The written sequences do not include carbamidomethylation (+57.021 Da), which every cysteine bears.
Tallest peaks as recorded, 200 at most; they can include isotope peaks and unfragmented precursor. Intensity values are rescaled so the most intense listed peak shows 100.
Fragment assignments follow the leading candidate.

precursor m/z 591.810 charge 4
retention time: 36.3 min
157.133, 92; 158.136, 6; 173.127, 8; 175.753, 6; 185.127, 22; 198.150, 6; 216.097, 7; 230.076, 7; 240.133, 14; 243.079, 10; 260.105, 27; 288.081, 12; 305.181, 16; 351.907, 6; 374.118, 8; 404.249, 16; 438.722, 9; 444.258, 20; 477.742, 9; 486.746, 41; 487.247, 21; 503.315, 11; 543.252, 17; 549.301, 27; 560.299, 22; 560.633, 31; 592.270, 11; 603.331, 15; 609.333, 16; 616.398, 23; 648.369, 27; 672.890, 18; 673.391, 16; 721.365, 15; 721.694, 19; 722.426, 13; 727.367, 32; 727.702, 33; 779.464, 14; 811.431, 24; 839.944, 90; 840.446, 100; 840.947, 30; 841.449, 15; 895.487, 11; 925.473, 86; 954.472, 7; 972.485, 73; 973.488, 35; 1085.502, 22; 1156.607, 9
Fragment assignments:
* 157.133 = a2
* 158.136 = a2 M+1
* 185.127 = b2
* 216.097 = int. TN
* 374.118 = int. EDE
* 477.742 = y8-H2O++
* 486.746 = y8++
* 487.247 = y8++ M+1
* 560.299 = y15+++
* 560.633 = y15+++ M+1
* 609.333 = y5
* 727.367 = y19+++
* 727.702 = y19+++ M+1
* 839.944 = y15++
* 840.446 = y15++ M+1
* 840.947 = y15++ M+2
* 841.449 = y15++ M+3
* 954.472 = y8-H2O
* 972.485 = y8
* 973.488 = y8 M+1
* 1156.607 = y10
Matches:
  AIEDEKPPTNIALPHEGLTYR	90%
Modified residues: none
Theoretical neutral mass: 2363.2121 Da
Protein match: Conserved membrane protein (MSMEI_0310, I7G1K3)
Residues: 139-159
Residues whose order the peaks leave open: A1-I2, E3-K6, P7-I11, A12-L13, P14-E16, G17-R21
Another precursor seems to contribute: DGDDYLVVASK (2+), giving b3 288.081, y3 305.181, y4 404.249, y5 503.315, y6 616.398, y7 779.464

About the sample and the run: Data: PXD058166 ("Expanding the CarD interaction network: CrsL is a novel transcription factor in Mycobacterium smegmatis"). The sample was obtained from Mycolicibacterium smegmatis. Experimental condition: material: cells; genotype: CarD-FLAG; treatment: anhydrotetracycline induction; dose: 1 ng/mL anhydrotetracycline; time: stationary phase (24 h); medium: Middlebrook 7H9 with 0.2% glycerol and 0.05% Tween 80; extract: anti-FLAG immunoprecipitation eluate. The protease here was trypsin. Fragmentation was carried out by HCD, with Orbitrap Fusion Lumos as the instrument.